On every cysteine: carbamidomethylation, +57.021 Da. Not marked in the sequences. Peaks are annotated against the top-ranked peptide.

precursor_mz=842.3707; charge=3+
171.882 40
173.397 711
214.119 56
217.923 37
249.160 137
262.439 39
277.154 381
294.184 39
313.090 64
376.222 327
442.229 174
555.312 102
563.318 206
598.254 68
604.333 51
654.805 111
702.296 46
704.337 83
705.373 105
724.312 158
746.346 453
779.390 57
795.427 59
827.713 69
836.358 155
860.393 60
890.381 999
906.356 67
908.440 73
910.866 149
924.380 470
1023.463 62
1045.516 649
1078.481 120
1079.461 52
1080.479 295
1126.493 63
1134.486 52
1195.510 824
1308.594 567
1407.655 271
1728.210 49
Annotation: 705.37 y6 | 1078.48 y9 +EED | 890.38 y14++ | 1134.49 y18++ | 746.35 b6 | 724.31 b11++ | 910.87 b14++ +EED | 836.36 parent-H2O+++
Proposed peptides:
1. RTPFEDWRDEDEEDTSGWVR (prob. 60%)
Neutral mass: 2524.090 Da

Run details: The sample was sourced from Ferrimicrobium acidiphilum DSM 19497. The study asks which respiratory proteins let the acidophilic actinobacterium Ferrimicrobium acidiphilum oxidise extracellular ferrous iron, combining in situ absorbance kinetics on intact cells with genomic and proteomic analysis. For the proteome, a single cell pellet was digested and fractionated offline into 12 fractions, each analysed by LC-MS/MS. Proteolysis was carried out with trypsin. Tandem mass spectra were obtained on Orbitrap Fusion by means of HCD fragmentation.